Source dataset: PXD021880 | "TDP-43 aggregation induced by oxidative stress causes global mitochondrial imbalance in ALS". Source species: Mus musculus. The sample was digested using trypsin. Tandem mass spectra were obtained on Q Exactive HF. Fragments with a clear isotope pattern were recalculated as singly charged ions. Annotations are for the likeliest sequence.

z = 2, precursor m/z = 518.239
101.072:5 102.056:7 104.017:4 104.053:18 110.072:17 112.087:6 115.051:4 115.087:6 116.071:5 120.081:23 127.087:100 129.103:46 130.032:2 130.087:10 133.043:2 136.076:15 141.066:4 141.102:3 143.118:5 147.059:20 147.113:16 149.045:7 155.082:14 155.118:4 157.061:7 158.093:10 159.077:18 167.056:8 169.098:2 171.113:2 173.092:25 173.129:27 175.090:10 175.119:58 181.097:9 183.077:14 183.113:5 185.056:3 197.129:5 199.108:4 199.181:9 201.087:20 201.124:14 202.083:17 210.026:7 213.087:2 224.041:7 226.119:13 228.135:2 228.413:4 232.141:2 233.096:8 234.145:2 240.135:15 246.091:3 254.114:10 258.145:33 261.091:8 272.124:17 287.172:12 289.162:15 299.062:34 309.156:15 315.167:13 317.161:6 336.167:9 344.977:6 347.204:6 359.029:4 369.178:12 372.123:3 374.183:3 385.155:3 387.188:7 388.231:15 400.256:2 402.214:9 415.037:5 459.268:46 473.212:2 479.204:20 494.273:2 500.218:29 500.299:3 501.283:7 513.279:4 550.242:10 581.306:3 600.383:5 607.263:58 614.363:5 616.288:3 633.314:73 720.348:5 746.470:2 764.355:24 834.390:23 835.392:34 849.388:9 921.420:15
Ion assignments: 175.119: y1 +R | 289.162: y2 +N | 388.231: y3 +V | 459.268: y4 +A | 633.314: y5 +C[Propionamide] | 317.161: y5++ | 764.355: y6 +M | 835.392: y7 +A | 201.087: b2 +EA | 272.124: b3 +A | 158.093: y1-NH3 | 616.288: y5-NH3 | 183.077: b2-H2O | 254.114: b3-H2O | 385.155: b4-H2O | 102.056: a1 | 173.092: a2 | 104.053: imm M | 112.087: imm R-NH3
Peptide call: EAAMC[Propionamide]AVNR (confidence 0.90)
Formula: C40H70N14O14S2; Calculated monoisotopic mass: 1034.4637 Da; Share of listed intensity explained: 31%; Bond coverage: 7 of 8; From protein: Nuclear valosin-containing protein-like (Nvl, Q9DBY8); Position in protein: 479-487; Observed mass: 1034.463 Da